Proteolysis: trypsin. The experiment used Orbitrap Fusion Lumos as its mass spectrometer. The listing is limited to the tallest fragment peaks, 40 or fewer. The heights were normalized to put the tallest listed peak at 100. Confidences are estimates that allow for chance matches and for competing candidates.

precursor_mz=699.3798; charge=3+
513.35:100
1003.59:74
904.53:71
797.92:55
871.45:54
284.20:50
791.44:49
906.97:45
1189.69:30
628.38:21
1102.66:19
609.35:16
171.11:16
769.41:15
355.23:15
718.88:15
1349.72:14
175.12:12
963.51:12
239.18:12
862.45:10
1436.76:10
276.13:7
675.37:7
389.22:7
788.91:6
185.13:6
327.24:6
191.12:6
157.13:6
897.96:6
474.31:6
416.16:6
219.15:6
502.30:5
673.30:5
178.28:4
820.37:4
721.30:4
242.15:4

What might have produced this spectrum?
GLLAFGTSC(+57.02)SVVLYDPLKR
Chance of being right: 99%
Other candidates: none in contention

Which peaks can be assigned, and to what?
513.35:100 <y4>
1003.59:74 <y8>
904.53:71 <y7>
797.92:55 <y14^2>
871.45:54 <y15^2>
284.20:50 <b3>
791.44:49 <y6>
906.97:45 <y16^2>
1189.69:30 <y10>
628.38:21 <y5>
1102.66:19 <y9>
609.35:16 <none>
171.11:16 <b2>
769.41:15 <y13^2>
355.23:15 <b4>
718.88:15 <y12^2>
1349.72:14 <y11>
175.12:12 <y1>
963.51:12 <y17^2>
239.18:12 <none>
862.45:10 <y15-H2O^2>
1436.76:10 <y12>
276.13:7 <internal AFG>
675.37:7 <y11^2>
389.22:7 <internal LAFG>
788.91:6 <y14-H2O^2>
185.13:6 <internal LA>
327.24:6 <a4>
191.12:6 <none>
157.13:6 <internal LA-CO>
897.96:6 <y16-H2O^2>
474.31:6 <a5>
416.16:6 <none>
219.15:6 <none>
502.30:5 <b5>
673.30:5 <none>
178.28:4 <none>
820.37:4 <none>
721.30:4 <none>
242.15:4 <none>

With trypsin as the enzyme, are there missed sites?
1 found, after K18.